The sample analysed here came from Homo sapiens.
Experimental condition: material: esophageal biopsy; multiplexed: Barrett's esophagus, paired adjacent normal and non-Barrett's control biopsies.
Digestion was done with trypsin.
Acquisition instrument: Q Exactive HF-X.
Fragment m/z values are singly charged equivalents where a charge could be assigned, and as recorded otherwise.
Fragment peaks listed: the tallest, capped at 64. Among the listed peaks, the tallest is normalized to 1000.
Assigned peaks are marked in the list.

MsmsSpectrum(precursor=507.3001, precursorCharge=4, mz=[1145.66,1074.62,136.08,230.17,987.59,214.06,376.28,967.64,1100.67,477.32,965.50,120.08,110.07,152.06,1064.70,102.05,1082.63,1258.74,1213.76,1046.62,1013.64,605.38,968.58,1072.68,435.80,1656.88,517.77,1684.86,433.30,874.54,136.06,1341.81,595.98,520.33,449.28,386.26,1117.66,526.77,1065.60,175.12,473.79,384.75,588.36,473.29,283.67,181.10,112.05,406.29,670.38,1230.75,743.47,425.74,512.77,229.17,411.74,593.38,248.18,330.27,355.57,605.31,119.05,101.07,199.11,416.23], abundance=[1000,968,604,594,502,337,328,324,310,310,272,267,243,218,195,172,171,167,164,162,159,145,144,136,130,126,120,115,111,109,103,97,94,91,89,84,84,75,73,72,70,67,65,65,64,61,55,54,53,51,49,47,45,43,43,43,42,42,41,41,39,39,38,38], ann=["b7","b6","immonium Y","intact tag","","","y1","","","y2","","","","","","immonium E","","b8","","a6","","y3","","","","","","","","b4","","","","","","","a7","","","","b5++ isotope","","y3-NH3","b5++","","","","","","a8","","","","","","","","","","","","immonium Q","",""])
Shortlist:
1) [+229.1629]-SK[+229.1629]AEAEALYQTK[+229.1629] 99%
Modified residues: a TMT 6/10/11-plex tag on the N-terminus, a TMT 6/10/11-plex tag on K2 and a TMT 6/10/11-plex tag on K12
Formula: C82[13C]12H155N18[15N]3O27
Calculated mass: 2025.1715 Da
Error: -0.1 ppm
Bonds covered: 8 of 11